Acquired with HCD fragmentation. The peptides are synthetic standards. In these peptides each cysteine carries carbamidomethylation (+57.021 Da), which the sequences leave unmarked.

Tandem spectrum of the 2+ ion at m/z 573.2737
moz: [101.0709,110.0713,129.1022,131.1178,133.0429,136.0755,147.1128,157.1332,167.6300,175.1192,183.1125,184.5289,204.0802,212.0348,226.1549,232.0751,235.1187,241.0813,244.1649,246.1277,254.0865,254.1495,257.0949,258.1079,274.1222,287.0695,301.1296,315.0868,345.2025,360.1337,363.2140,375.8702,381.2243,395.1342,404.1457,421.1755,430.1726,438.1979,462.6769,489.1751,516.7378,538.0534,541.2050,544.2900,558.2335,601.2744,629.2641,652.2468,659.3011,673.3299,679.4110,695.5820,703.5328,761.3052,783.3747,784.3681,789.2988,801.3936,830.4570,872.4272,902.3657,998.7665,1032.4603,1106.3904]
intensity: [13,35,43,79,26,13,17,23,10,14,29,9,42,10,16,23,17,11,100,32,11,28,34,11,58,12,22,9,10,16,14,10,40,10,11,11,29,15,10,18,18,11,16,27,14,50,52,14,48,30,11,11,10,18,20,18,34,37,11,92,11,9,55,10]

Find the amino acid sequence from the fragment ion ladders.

Neutral precursor mass: 1144.533 Da, from m/z 573.2737 at charge 2+.

Start at 19.018 (water plus a proton) and follow the y series from the C-terminus:
y1 147.1128: +128.0950 = K
y2 244.1649: +97.0521 = P
y3 381.2243: +137.0594 = H
y4 544.2900: +163.0657 = Y
y5 673.3299: +129.0399 = E
y6 801.3936: +128.0637 = Q
y7 872.4272: +71.0336 = A
y8 1032.4603: +160.0331 = C(+57.02)
Subtract the last y ion from the whole peptide (MH+): 113.08 = L/I

Matched to ICAQEYHPK, 1144.534 Da calc. The ladders do not distinguish L from I.

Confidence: 0.99
Fragment assignments:
101.07,immonium Q
110.07,immonium H
129.10,y1-H2O
133.04,immonium C(cam)
136.08,immonium Y
147.11,y1
226.15,y2-H2O
244.16,y2
246.13,a2
274.12,b2
360.13,int(CAQ)
363.21,y3-H2O
381.22,y3
421.18,int(QEY)
430.17,int(EYH)
489.18,int(CAQE)
516.74,y8(2+)
544.29,y4
558.23,int(QEYH)
673.33,y5
783.37,y6-H2O
784.37,y6-NH3
801.39,y6
872.43,y7
1032.46,y8